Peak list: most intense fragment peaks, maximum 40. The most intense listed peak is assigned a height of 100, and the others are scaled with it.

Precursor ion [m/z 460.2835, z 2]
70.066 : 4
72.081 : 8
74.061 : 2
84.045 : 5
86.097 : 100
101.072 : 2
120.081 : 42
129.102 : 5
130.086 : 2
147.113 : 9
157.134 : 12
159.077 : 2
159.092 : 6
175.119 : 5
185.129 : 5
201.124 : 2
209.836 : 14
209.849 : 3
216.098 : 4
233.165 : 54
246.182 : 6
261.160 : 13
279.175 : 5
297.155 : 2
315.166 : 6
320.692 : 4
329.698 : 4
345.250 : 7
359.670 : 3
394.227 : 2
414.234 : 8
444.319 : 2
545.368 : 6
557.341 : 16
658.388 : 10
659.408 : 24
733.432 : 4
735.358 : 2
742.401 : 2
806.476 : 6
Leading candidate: LFNTVVVK [99%]
Calculated mass: 918.5539 Da | Error: -1.5 ppm | Explained intensity: 74% | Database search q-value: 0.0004 | Source protein: Peptide chain release factor 3 (prfC, P73473) | Protein positions: 503-510 | Organism: Synechocystis sp. | Order taken from the database: none
Interpreted peaks:
70.066 : 4 [?]
72.081 : 8 [Imm-V]
74.061 : 2 [Imm-T]
84.045 : 5 [?]
86.097 : 100 [Imm-L/I]
101.072 : 2 [?]
120.081 : 42 [Imm-F]
129.102 : 5 [y(1)-18]
130.086 : 2 [y(1)-17]
147.113 : 9 [y(1)]
157.134 : 12 [?]
159.077 : 2 [?]
159.092 : 6 [?]
175.119 : 5 [?]
185.129 : 5 [?]
201.124 : 2 [TV internal]
209.836 : 14 [?]
209.849 : 3 [?]
216.098 : 4 [NT internal]
233.165 : 54 [a(2)]
246.182 : 6 [y(2)]
261.160 : 13 [b(2)]
279.175 : 5 [?]
297.155 : 2 [NTV-18 internal]
315.166 : 6 [NTV internal]
320.692 : 4 [?]
329.698 : 4 [?]
345.250 : 7 [y(3)]
359.670 : 3 [?]
394.227 : 2 [?]
414.234 : 8 [NTVV internal]
444.319 : 2 [y(4)]
545.368 : 6 [y(5)]
557.341 : 16 [?]
658.388 : 10 [?]
659.408 : 24 [y(6)]
733.432 : 4 [?]
735.358 : 2 [?]
742.401 : 2 [?]
806.476 : 6 [y(7)]

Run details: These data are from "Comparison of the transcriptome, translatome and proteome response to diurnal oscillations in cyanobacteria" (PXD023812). The sample material stems from Synechocystis sp. PCC 6803 substr. GT-I. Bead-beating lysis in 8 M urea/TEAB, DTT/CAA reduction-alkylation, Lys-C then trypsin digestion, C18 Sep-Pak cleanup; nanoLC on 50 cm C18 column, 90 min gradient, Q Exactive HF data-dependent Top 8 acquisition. Experimental condition: strain: PCC 6803 substrain GT-I; material: cells; medium: BG-11; setting: turbidostat photobioreactor, artificial day-night light regime, 7% CO2. The proteins were cleaved with trypsin. These are HCD spectra acquired on Q Exactive HF.